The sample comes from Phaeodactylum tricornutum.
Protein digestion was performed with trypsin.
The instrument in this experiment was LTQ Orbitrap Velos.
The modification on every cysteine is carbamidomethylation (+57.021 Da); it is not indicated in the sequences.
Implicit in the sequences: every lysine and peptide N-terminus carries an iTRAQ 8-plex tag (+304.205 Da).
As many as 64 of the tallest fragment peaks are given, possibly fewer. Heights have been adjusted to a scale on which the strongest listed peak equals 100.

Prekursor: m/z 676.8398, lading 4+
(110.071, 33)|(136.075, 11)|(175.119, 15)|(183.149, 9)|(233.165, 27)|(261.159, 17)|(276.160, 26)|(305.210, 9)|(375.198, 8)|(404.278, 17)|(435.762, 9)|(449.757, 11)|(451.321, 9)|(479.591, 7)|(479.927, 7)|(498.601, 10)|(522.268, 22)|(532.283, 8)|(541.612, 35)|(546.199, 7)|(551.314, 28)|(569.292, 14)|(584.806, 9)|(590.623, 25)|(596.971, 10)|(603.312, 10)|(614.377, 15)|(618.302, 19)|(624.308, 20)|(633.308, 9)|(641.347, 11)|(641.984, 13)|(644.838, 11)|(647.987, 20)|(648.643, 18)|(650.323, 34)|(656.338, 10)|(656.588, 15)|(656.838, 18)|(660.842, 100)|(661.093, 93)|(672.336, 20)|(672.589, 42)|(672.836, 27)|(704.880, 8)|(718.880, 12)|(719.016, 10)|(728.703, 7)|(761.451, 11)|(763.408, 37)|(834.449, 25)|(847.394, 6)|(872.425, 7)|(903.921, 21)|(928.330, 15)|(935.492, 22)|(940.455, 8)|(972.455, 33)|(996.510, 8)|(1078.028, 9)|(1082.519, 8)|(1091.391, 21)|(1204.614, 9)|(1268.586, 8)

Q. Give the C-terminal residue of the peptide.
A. Arginine [R].

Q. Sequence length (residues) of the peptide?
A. A total of 21 residues.

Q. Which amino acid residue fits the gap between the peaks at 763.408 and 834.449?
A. Measured gap 71.041 versus residue mass 71.037: a match to alanine (A).

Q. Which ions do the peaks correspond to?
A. 110.071 -> imm H | 175.119 -> y1 | 305.210 -> tag ion | 375.198 -> y3 | 404.278 -> b1 | 449.757 -> b5^2 | 479.591 -> b10^3 | 479.927 -> b10^3 13C | 498.601 -> b11^3 | 522.268 -> y4 | 541.612 -> b12^3 | 551.314 -> b2 | 584.806 -> b8-H2O^2 | 590.623 -> b13^3 | 624.308 -> b14^3 | 633.308 -> y5-NH3 | 641.347 -> b9-H2O^2 | 647.987 -> b15^3 | 648.643 -> y17^3 | 650.323 -> y5 | 660.842 -> prec-CH4SO^4 | 661.093 -> prec-CH4SO^4 13C | 672.336 -> prec-H2O^4 | 672.589 -> prec-NH3^4 | 672.836 -> prec-NH3^4 13C | 718.880 -> b10^2 | 761.451 -> b4 | 763.408 -> y6 | 834.449 -> y7 | 903.921 -> y16^2 | 935.492 -> y8 | 940.455 -> y17-CH4SO^2 | 972.455 -> y17^2 | 1082.519 -> y9 | 1268.586 -> y11

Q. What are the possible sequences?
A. VM[Oxidation]PLHNSSLHGEM[Oxidation]TALQFAER, 0.99

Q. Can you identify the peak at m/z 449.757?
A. The peak at m/z 449.757 comes from b5^2, that is, the first 5 residues (VMPLH), charge 2+.

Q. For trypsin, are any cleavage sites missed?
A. None present.